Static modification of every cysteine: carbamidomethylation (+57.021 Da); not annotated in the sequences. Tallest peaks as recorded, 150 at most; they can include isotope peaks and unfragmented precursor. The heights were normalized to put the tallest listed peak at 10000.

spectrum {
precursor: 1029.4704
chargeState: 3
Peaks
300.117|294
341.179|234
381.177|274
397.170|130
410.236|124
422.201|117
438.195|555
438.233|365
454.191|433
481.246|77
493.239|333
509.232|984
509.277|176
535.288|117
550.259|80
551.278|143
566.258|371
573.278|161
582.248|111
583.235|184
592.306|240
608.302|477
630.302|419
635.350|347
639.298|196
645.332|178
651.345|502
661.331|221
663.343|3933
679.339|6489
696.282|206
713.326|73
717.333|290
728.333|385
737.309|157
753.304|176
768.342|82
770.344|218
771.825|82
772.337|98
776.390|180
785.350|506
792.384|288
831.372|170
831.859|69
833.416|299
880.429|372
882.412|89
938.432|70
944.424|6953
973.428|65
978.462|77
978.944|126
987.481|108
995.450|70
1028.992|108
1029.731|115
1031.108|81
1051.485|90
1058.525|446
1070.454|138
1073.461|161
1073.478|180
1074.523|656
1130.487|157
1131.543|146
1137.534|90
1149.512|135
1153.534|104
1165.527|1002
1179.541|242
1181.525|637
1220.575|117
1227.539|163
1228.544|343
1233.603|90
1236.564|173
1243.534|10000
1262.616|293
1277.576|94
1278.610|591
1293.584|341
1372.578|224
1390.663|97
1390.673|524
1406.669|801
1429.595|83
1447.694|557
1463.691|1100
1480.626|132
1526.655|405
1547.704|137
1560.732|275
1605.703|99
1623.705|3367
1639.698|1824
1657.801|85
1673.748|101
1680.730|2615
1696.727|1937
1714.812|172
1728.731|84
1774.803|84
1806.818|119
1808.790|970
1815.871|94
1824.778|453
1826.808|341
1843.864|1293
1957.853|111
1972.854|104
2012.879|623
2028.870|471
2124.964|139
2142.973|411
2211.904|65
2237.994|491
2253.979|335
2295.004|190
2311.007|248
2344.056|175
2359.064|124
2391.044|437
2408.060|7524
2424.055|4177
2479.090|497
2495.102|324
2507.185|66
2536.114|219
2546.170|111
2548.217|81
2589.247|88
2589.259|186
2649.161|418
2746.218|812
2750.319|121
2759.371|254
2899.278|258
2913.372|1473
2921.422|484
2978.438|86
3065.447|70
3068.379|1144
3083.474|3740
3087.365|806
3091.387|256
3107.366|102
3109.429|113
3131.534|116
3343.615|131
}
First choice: GLP(+15.99)GPP(+15.99)GAPGP(+15.99)QGFQGPPGEP(+15.99)GEP(+15.99)GGSGPM(+15.99)GPR
Confidence: unlikely
Other possibilities: GLP(+15.99)GPP(+15.99)GAP(+15.99)GPQGFQGPPGEP(+15.99)GEP(+15.99)GGSGPM(+15.99)GPR, unlikely; GLP(+15.99)GPP(+15.99)GAPGP(+15.99)QGFQGPPGEP(+15.99)GEP(+15.99)GGSGP(+15.99)MGPR, unlikely; GLP(+15.99)GPP(+15.99)GAPGP(+15.99)QGFQGPPGEP(+15.99)GEP(+15.99)GGSGPMGP(+15.99)R, unlikely
Positional isomers that this scan does not fully resolve.
Observed mass: 3085.389 Da
Fragment assignments under the best match: y5 at 573.28; y6 at 630.30; y7 at 717.33; y9 at 831.37; y10 at 944.42; y11 at 1073.46; y12 at 1130.49; y13 at 1243.53; y14 at 1372.58; y15 at 1429.60; y16 at 1526.66; y17 at 1623.71; y18 at 1680.73; y19 at 1808.79; y21 at 2012.88; y23 at 2253.98; y24 at 2311.01; y25 at 2408.06; y26 at 2479.09; y27 at 2536.11; y28 at 2649.16; y29 at 2746.22; b4 at 341.18; b5 at 438.23; b6 at 551.28; b7 at 608.30; b8 at 679.34; b9 at 776.39; b10 at 833.42; b12 at 1074.52; b13 at 1131.54; b14 at 1278.61; b15 at 1406.67; b16 at 1463.69; b17 at 1560.73; b18 at 1657.80; b19 at 1714.81; b20 at 1843.86; b23 at 2142.97; y10-CH4SO at 880.43; y13-CH4SO at 1179.54; y17-H2O at 1605.70; y18-H2O(2+) at 831.86; y25-CH4SO at 2344.06; y25-NH3 at 2391.04; y31-NH3 at 2899.28; b8-H2O at 661.33; b23-H2O at 2124.96; b24-H2O at 2237.99; b25-H2O at 2295.00; a8 at 651.35; a20 at 1815.87; GEP(+15.99) internal at 300.12; P(+15.99)GPP(+15.99) internal at 381.18; PGEP(+15.99) internal at 397.17; P(+15.99)GPP(+15.99)G internal at 438.20; PGEP(+15.99)G internal at 454.19; PP(+15.99)GAPG internal at 493.24; P(+15.99)GPP(+15.99)GA internal at 509.23; PGEP(+15.99)GE internal at 583.24

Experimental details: Sample: Mus musculus. Recorded for this sample: material: sperm from caudal epididymis; time: 8 weeks old; multiplexed genotypes: Tmem232 knockout and wild type. Digested with trypsin. Instrument: timsTOF Pro. The peak lists were processed by MaxQuant, which moves fragments of known charge to their 1+ m/z.